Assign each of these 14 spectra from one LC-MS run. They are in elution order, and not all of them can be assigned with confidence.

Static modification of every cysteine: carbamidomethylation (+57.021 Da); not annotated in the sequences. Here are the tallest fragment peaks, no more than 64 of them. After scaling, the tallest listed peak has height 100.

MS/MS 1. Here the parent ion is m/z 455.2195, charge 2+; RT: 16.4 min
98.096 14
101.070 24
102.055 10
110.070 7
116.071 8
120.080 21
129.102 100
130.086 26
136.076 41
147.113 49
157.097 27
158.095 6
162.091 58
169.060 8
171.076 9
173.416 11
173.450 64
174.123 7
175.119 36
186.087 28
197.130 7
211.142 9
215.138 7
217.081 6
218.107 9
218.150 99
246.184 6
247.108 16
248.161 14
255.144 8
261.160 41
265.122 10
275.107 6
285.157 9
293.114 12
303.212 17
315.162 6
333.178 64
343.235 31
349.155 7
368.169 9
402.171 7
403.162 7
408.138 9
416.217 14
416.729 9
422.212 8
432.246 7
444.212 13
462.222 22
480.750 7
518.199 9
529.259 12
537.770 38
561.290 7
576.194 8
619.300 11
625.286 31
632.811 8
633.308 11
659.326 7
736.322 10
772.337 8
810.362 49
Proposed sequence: VGQYEN(+0.98)AK
Confidence: 99%
Competing matches: none
Labelled peaks: 101.07 -> imm Q, 102.06 -> imm E, 129.10 -> a2, 130.09 -> y1-NH3, 136.08 -> imm Y, 147.11 -> y1, 157.10 -> b2, 186.09 -> int GQ, 218.15 -> y2, 285.16 -> b3, 293.11 -> int YE, 333.18 -> y3, 368.17 -> y6-H2O^2, 408.14 -> int YEN(+0.98), 444.21 -> y4-H2O, 462.22 -> y4, 625.29 -> y5, 736.32 -> y6-NH3, 810.36 -> y7

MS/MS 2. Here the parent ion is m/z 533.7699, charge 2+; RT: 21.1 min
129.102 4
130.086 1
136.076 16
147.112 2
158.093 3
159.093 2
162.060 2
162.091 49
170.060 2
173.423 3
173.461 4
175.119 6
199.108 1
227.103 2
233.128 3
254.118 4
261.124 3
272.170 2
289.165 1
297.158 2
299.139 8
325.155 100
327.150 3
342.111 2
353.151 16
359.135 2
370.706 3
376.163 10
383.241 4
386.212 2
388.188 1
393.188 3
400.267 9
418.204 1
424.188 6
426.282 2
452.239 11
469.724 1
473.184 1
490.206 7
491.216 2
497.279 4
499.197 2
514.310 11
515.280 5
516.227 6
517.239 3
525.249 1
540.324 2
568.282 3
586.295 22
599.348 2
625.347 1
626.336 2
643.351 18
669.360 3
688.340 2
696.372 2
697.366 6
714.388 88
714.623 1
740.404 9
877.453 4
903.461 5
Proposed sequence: (+26.02)-YYAENPRK
Confidence: 60%
Competing matches: none
Labelled peaks: 129.10 -> y1-H2O, 130.09 -> y1-NH3, 136.08 -> imm Y, 147.11 -> y1, 162.09 -> a1, 325.16 -> a2, 353.15 -> b2, 383.24 -> y3-NH3, 400.27 -> y3, 424.19 -> b3, 497.28 -> y4-NH3, 514.31 -> y4, 525.25 -> parent-NH3^2, 625.35 -> y5-H2O, 643.35 -> y5, 696.37 -> y6-H2O, 697.37 -> y6-NH3, 714.39 -> y6, 877.45 -> y7

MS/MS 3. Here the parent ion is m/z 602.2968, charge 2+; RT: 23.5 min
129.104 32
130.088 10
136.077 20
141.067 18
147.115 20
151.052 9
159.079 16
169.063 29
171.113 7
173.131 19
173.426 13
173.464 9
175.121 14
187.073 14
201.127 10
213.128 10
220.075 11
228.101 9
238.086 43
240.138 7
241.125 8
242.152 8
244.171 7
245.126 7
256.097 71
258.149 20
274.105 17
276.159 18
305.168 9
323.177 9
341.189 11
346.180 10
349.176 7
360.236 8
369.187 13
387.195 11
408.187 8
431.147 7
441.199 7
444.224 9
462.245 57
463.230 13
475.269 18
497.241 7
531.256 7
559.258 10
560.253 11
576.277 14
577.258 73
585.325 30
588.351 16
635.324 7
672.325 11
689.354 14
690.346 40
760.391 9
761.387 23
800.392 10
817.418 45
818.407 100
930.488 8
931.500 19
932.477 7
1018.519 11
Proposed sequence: (+42.01)-GSSLGALNGEEK
Confidence: 85%
Competing matches: none
Labelled peaks: 129.10 -> y1-H2O, 130.09 -> y1-NH3, 147.12 -> y1, 159.08 -> a2, 169.06 -> b2-H2O, 187.07 -> b2, 242.15 -> int LGA, 256.10 -> b3-H2O, 258.15 -> y2-H2O, 274.11 -> b3, 276.16 -> y2, 369.19 -> b4-H2O, 387.20 -> b4, 497.24 -> b6-H2O, 576.28 -> y5, 672.33 -> y6-NH3, 689.35 -> y6, 760.39 -> y7, 800.39 -> y8-NH3, 817.42 -> y8, 930.49 -> y9

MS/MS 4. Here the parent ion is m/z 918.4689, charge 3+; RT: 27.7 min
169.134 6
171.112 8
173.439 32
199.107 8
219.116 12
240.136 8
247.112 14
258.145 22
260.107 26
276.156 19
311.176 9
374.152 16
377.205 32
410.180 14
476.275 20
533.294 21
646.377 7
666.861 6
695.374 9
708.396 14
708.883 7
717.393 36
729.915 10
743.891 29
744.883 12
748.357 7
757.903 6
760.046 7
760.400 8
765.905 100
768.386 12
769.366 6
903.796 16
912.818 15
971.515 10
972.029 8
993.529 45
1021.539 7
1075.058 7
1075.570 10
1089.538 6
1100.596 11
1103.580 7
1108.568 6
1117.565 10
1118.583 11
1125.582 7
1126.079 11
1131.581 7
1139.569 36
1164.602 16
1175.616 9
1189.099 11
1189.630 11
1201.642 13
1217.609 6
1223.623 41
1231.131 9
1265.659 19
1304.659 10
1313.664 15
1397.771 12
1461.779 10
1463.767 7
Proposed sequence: TPSTYETIRPLRN(+0.98)GVIADYEVTEK
Confidence: 75%
Competing matches: none
Labelled peaks: 171.11 -> a2, 199.11 -> b2, 258.15 -> a3, 276.16 -> y2, 377.21 -> y3, 476.28 -> y4, 708.40 -> b12^2, 765.91 -> b13^2, 768.39 -> y6, 912.82 -> parent-NH3^3, 993.53 -> b18^2, 1075.06 -> b19^2, 1139.57 -> b20^2, 1175.62 -> y20-NH3^2, 1189.10 -> b21^2, 1223.62 -> y11, 1231.13 -> b22-NH3^2, 1397.77 -> b12-H2O

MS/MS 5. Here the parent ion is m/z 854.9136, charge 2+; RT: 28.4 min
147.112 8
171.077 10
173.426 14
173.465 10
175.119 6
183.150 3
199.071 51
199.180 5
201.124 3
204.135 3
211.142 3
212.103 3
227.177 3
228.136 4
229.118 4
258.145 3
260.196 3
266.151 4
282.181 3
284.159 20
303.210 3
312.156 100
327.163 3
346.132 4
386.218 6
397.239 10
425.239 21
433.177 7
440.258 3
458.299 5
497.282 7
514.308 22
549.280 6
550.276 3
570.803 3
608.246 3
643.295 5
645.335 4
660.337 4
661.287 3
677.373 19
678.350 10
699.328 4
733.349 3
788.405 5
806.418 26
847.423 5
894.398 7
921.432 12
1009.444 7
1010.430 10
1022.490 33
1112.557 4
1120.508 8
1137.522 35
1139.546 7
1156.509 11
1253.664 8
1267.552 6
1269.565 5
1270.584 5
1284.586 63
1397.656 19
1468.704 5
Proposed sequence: (+26.02)-GDIIFDTDEYPNRK
Confidence: 90%
Competing matches: none
Labelled peaks: 147.11 -> y1, 171.08 -> a2, 199.07 -> b2, 199.18 -> int II-CO, 201.12 -> int DI-CO, 212.10 -> int PN, 227.18 -> int II, 229.12 -> int DI, 284.16 -> a3, 303.21 -> y2, 312.16 -> b3, 425.24 -> b4, 497.28 -> y4-NH3, 514.31 -> y4, 660.34 -> y5-NH3, 677.37 -> y5, 699.33 -> y11^2, 788.41 -> y6-H2O, 806.42 -> y6, 921.43 -> y7, 1022.49 -> y8, 1120.51 -> y9-NH3, 1137.52 -> y9, 1267.55 -> y10-NH3, 1284.59 -> y10, 1397.66 -> y11

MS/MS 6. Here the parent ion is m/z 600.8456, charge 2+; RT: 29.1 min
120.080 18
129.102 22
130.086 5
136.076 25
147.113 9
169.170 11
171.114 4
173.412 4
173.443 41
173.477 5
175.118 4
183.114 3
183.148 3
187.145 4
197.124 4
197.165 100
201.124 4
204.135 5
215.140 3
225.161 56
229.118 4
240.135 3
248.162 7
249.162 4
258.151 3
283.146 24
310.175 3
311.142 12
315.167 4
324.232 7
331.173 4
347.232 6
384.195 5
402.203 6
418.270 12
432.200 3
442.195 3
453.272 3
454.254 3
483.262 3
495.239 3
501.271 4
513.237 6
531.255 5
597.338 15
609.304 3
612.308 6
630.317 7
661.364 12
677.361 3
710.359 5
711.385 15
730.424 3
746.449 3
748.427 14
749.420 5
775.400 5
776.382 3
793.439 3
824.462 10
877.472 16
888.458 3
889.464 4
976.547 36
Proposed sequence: (+26.02)-VVVESGSVAVTK
Confidence: 85%
Competing matches: none
Labelled peaks: 129.10 -> y1-H2O, 130.09 -> y1-NH3, 147.11 -> y1, 171.11 -> int VA, 183.11 -> int VT-H2O, 197.17 -> a2, 201.12 -> int VT, 225.16 -> b2, 229.12 -> int VE, 248.16 -> y2, 315.17 -> int GSVA, 324.23 -> b3, 347.23 -> y3, 418.27 -> y4, 453.27 -> b4, 597.34 -> b6, 730.42 -> y8-H2O, 748.43 -> y8, 877.47 -> y9, 976.55 -> y10

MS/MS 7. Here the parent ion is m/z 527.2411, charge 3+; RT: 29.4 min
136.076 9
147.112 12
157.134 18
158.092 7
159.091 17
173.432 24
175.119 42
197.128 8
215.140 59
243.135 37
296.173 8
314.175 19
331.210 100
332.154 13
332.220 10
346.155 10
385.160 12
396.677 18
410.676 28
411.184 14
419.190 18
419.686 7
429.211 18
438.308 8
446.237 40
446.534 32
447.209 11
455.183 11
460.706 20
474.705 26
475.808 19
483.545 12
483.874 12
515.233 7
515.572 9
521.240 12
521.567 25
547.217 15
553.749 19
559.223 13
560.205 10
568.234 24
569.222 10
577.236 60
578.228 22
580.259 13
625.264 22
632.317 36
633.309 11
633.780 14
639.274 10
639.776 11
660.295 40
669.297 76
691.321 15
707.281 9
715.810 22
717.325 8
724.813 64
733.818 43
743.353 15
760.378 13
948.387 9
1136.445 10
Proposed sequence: LEALPEEQWDGVR with a calcium ion in place of two protons (+37.947 Da); the site is not settled
Confidence: 90%
Competing matches: none
Labelled peaks: 158.09 -> y1-NH3, 159.09 -> imm W, 175.12 -> y1, 215.14 -> a2, 243.14 -> b2, 314.18 -> b3, 331.21 -> y3, 429.21 -> y4-NH3, 446.24 -> y4, 446.53 -> y11^3, 455.18 -> y7-H2O^2, 521.24 -> parent-H2O^3, 521.57 -> parent-NH3^3, 568.23 -> y9-H2O^2, 577.24 -> y9^2, 625.26 -> y10-NH3^2, 632.32 -> y5, 633.78 -> y10^2, 660.30 -> y11-H2O^2, 669.30 -> y11^2, 724.81 -> y12-H2O^2, 733.82 -> y12^2, 743.35 -> y6-NH3, 760.38 -> y6, 1136.45 -> y9-NH3

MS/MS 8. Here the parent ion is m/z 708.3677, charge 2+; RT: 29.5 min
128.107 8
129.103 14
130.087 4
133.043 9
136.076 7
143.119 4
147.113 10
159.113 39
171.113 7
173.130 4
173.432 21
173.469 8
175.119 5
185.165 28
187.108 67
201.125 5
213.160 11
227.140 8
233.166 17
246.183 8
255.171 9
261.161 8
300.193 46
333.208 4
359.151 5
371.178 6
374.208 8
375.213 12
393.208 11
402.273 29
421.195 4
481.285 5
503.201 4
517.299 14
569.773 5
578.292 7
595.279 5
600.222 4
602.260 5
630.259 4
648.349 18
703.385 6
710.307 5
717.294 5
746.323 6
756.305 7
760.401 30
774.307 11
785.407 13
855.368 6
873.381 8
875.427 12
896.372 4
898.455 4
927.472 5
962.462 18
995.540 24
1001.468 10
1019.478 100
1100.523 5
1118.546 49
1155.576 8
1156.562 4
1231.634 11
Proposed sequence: FICPLHGVVW(+31.99)R
Confidence: 35%
Competing matches: none
Labelled peaks: 133.04 -> imm C(cam), 175.12 -> y1, 233.17 -> a2, 261.16 -> b2, 393.21 -> y6^2, 421.20 -> b3, 569.77 -> y9-NH3^2, 578.29 -> y9^2, 648.35 -> y5, 785.41 -> y6, 995.54 -> y8, 1155.58 -> y9

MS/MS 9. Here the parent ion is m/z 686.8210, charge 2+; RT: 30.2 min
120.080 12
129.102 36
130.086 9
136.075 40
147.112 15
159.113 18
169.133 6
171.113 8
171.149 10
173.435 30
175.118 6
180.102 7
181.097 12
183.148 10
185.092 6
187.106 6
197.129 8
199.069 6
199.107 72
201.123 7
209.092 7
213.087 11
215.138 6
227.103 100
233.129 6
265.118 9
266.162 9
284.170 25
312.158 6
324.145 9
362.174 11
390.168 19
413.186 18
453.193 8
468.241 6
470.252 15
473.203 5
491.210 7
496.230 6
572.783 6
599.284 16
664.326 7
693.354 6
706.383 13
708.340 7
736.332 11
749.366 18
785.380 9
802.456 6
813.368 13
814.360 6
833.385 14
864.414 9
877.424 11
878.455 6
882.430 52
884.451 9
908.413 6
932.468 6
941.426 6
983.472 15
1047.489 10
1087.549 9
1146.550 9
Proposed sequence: (+26.02)-EAYTPWEWHK
Confidence: 85%
Competing matches: none
Labelled peaks: 129.10 -> y1-H2O, 130.09 -> y1-NH3, 136.08 -> imm Y, 147.11 -> y1, 199.11 -> a2, 209.09 -> b2-H2O, 227.10 -> b2, 265.12 -> int YT, 266.16 -> y2-H2O, 284.17 -> y2, 324.15 -> int WH, 362.17 -> a3, 390.17 -> b3, 470.25 -> y3, 473.20 -> b4-H2O, 491.21 -> b4, 599.28 -> y4, 785.38 -> y5, 864.41 -> y6-H2O, 882.43 -> y6, 983.47 -> y7, 1146.55 -> y8

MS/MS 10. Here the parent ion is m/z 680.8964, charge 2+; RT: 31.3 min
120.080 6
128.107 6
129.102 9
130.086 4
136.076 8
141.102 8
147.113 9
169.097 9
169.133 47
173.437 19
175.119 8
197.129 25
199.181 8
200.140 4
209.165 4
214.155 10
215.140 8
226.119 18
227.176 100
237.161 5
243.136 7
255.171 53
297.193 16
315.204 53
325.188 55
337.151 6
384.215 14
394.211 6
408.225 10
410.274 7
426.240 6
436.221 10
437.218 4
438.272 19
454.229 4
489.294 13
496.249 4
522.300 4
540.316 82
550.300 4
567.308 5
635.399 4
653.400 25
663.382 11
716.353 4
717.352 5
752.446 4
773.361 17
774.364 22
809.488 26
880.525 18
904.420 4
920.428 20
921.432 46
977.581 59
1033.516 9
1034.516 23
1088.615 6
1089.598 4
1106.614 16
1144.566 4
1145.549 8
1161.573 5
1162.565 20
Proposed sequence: (+42.01)-VIEPAGVLPQPAK
Confidence: 75%
Competing matches: none
Labelled peaks: 129.10 -> y1-H2O, 130.09 -> y1-NH3, 141.10 -> int PA-CO, 147.11 -> y1, 169.10 -> int PA, 200.14 -> y2-H2O, 215.14 -> int IE-CO, 226.12 -> int PQ, 227.18 -> a2, 237.16 -> b2-H2O, 243.14 -> int IE, 255.17 -> b2, 297.19 -> y3-H2O, 315.20 -> y3, 325.19 -> int PAGV, 384.22 -> b3, 394.21 -> int PQPA, 426.24 -> y4-NH3, 438.27 -> int VLPQ, 489.29 -> y10^2, 540.32 -> y5, 653.40 -> y6, 809.49 -> y8, 880.53 -> y9, 977.58 -> y10, 1088.62 -> y11-H2O, 1089.60 -> y11-NH3, 1106.61 -> y11

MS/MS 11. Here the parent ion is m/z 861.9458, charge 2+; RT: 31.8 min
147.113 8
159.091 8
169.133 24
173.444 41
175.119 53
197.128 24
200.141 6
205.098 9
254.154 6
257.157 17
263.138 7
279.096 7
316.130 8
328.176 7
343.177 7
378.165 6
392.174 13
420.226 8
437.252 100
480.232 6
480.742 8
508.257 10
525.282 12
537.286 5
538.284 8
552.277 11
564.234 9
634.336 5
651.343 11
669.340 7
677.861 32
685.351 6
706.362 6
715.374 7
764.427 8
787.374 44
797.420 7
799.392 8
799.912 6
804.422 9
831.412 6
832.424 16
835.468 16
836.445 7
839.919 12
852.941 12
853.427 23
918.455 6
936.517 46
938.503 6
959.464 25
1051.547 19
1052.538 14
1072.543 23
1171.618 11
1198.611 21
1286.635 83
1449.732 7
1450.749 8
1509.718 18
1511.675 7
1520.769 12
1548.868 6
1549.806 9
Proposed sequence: (+26.02)-VAGDRFDTAIVDYVR
Confidence: 85%
Competing matches: none
Labelled peaks: 169.13 -> a2, 175.12 -> y1, 197.13 -> b2, 254.15 -> b3, 257.16 -> y2-NH3, 263.14 -> int YV, 279.10 -> int DY, 378.17 -> int VDY, 420.23 -> y3-NH3, 437.25 -> y3, 480.23 -> b9^2, 508.26 -> b5-NH3, 525.28 -> b5, 552.28 -> y4, 651.34 -> y5, 669.34 -> y11-NH3^2, 677.86 -> y11^2, 764.43 -> y6, 787.37 -> b7, 799.39 -> y14^2, 835.47 -> y7, 852.94 -> parent-H2O^2, 853.43 -> parent-NH3^2, 936.52 -> y8, 959.46 -> b9, 1051.55 -> y9, 1072.54 -> b10, 1171.62 -> b11, 1198.61 -> y10, 1286.64 -> b12, 1509.72 -> y13-NH3

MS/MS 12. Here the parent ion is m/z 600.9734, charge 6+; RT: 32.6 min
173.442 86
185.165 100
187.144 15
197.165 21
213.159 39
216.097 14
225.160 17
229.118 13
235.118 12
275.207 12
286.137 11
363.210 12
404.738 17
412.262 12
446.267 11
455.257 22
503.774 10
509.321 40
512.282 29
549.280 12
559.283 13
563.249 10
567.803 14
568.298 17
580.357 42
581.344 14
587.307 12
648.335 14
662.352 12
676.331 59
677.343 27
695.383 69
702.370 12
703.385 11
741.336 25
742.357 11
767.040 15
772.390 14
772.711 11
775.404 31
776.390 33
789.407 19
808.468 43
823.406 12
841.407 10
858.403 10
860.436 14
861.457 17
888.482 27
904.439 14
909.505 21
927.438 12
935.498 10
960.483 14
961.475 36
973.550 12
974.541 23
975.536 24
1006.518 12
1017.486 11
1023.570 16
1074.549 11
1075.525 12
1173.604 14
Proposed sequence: VLN(+0.98)DKFGIVEGLM(+15.99)TTIHAYTNDQNTLDAPHKK
Confidence: 80%
Competing matches: none
Labelled peaks: 185.17 -> a2, 213.16 -> b2, 216.10 -> int TN, 229.12 -> int LN(+0.98), 235.12 -> int PH, 275.21 -> y2, 286.14 -> int VEG, 404.74 -> y7^2, 412.26 -> y3, 455.26 -> y8^2, 503.77 -> y9-NH3^2, 509.32 -> y4, 512.28 -> y9^2, 567.80 -> y10-NH3^2, 580.36 -> y5, 587.31 -> b11^2, 695.38 -> y6, 775.40 -> b7, 808.47 -> y7, 888.48 -> b8, 909.51 -> y8, 1006.52 -> y9-NH3, 1023.57 -> y9, 1075.53 -> y19-H2O^2, 1173.60 -> b11

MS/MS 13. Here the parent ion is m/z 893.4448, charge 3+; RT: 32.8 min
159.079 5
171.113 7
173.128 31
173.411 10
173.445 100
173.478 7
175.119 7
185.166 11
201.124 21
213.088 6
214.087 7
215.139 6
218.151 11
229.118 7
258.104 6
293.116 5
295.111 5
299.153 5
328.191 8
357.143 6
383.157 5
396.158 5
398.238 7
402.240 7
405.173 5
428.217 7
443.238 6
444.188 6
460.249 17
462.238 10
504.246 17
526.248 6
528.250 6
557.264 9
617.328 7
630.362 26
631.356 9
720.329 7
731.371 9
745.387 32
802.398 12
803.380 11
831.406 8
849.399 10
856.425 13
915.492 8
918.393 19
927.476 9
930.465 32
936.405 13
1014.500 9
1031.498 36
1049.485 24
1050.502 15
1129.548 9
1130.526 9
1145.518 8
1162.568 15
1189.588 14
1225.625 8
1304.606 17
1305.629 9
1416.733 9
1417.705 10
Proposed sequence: IGEQEYESLLVIDGTTGQN(+0.98)GLNQAK
Confidence: 99%
Competing matches: none
Labelled peaks: 159.08 -> int GT, 171.11 -> b2, 201.12 -> y2-NH3, 218.15 -> y2, 229.12 -> int ID, 293.12 -> int EY, 328.19 -> int VID, 428.22 -> b4, 460.25 -> y4, 557.26 -> b5, 630.36 -> y6, 720.33 -> b6, 745.39 -> y7, 856.43 -> y8-NH3, 915.49 -> y18^2, 918.39 -> b8-H2O, 930.47 -> y9, 936.41 -> b8, 1014.50 -> y10-NH3, 1031.50 -> y10, 1049.49 -> b9, 1162.57 -> b10, 1189.59 -> y12, 1304.61 -> y13, 1417.71 -> y14

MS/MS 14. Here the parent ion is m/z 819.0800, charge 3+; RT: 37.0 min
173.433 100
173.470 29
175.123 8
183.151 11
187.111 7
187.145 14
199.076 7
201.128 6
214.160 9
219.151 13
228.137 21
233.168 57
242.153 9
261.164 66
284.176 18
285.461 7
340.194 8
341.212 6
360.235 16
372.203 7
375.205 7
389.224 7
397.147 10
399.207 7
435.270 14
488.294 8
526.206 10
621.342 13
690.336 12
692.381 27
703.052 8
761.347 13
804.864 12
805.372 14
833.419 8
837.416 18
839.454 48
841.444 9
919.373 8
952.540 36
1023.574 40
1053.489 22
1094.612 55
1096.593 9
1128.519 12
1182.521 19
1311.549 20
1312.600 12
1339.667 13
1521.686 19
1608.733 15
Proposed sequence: LFVQLFVSPLEESEFYQN(+0.98)HK
Confidence: 90%
Competing matches: none
Labelled peaks: 233.17 -> a2, 261.16 -> b2, 284.18 -> y2, 360.24 -> b3, 375.21 -> int FVQ, 389.22 -> int QLF, 399.21 -> y3, 488.29 -> b4, 690.34 -> y5, 761.35 -> y12^2, 804.86 -> y13^2, 805.37 -> y13^2+i, 1053.49 -> y8, 1182.52 -> y9, 1311.55 -> y10, 1521.69 -> y12, 1608.73 -> y13

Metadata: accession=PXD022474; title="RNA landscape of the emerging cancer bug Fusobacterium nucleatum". Derived from Fusobacterium nucleatum subsp. nucleatum ATCC 23726. Proteins alkylated, acetone precipitated and trypsin digested; peptides desalted and analysed by nano LC-MS/MS on an Orbitrap Fusion with PicoView ion source. Proteins were cut into peptides with trypsin. Note that the data were acquired on Orbitrap Fusion with HCD fragmentation.